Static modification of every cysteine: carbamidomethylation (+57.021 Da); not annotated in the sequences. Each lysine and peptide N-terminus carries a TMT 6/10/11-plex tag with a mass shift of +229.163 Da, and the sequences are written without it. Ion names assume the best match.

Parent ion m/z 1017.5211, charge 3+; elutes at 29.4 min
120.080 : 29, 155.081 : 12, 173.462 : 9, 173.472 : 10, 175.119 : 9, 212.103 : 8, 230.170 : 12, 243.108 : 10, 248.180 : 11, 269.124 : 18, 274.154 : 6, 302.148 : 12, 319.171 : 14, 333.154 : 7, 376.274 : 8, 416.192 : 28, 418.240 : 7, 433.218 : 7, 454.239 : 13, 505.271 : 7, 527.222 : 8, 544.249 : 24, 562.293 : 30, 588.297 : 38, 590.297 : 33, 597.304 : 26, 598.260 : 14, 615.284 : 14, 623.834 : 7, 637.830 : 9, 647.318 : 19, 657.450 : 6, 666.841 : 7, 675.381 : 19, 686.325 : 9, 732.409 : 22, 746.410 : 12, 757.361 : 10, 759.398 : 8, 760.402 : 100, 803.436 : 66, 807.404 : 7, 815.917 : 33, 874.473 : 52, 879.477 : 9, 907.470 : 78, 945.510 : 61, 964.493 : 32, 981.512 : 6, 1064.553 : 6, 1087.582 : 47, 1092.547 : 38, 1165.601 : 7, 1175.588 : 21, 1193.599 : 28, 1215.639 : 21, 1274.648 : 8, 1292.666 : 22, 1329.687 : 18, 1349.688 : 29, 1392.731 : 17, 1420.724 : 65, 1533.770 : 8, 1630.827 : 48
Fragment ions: y1 +R at 175.119 | y3 +GS at 319.171 | y4 +V at 418.240 | y5 +S at 505.271 | y6 +G at 562.293 | y7 +L at 675.381 | y8 +A at 746.410 | y9 +G at 803.436 | y10 +A at 874.473 | y11 +A at 945.510 | y13 +AA at 1087.582 | y14 +Q at 1215.639 | y15 +N at 1329.687 | y17 +GF at 1533.770 | y18 +P at 1630.827 | y18^2 at 815.917 | b4 at 590.297 | b5 +G at 647.318 | b6 +L at 760.402 | b7 +F at 907.470 | b8 +G at 964.493 | b9 +Q at 1092.547 | b10 +T at 1193.599 | b11 +V at 1292.666 | b12 +G at 1349.688 | b13 +A at 1420.724 | y3-17 at 302.148 | y18-17^2 at 807.404 | b10-18 at 1175.588 | b11-18 at 1274.648 | a6 at 732.409 | a7 at 879.477 | a9 at 1064.553 | a10 at 1165.601 | a13 at 1392.731 | int(PG) at 155.081 | int(NQ) at 243.108 | int(FGQ) at 333.154 | int(PGFN) at 416.192 | int(PGFNQ) at 544.249 | int(PGFNQA) at 615.284 | immonium F at 120.080 | whole tag at 230.170
Sequence: GSTDGLFGQTVGAPGFNQAAAAGALGSVGSR
Certainty: very strong
PTMs: only the fixed ones
Chemical formula: C128[13C]4H209N38[15N]O44
Calculated monoisotopic mass: 3049.5420 Da
Mass error: -0.2 ppm
Explained intensity: 83%
Bond coverage: 24 of 30
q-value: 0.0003
Measured neutral mass: 3049.541 Da

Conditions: Species: Thermochaetoides thermophila. Conditions of this sample: strain: CGMCC 3.17990; material: mycelium; medium: CCM medium; time: 3 days growth; temperature: 30, 50 and 55 °C mixed in one TMT set; fraction: 18. The proteins had been digested by trypsin. The mass spectrometer used was Q Exactive Plus, with HCD as the fragmentation method.